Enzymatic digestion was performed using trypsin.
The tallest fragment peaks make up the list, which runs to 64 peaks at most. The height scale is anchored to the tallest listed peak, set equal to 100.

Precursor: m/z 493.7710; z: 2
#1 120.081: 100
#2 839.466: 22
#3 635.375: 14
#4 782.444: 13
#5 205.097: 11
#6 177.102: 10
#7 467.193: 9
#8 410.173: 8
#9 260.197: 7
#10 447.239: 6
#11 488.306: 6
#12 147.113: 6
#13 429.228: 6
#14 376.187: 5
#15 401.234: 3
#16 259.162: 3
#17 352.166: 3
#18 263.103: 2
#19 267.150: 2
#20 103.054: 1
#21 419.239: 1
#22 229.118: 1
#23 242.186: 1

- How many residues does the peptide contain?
  8 residues.

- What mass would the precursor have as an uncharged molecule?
  Subtract 1.00728 from the m/z and multiply the result by 2: 985.527 Da.

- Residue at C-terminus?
  The residue is lysine (K).

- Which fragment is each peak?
  147.11,y1 +K
260.20,y2 +L
488.31,y4 +DI
635.38,y5 +F
782.44,y6 +F
839.47,y7 +G
205.10,b2 +FG
352.17,b3 +F
242.19,y2-H2O
177.10,a2
229.12,int. DI
263.10,int. FD
376.19,int. FDI
410.17,int. FFD
467.19,int. GFFD
120.08,Imm-F

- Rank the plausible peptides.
  FGFFDILK
Chance of being right: 99%

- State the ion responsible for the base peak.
  The identity of the m/z 120.081 peak is Imm-F: the immonium ion of phenylalanine.

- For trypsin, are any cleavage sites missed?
  No, none.

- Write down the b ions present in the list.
  b2 and b3.

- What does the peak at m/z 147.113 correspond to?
  m/z 147.113 corresponds to y1, i.e. the last residue (K), charge 1+.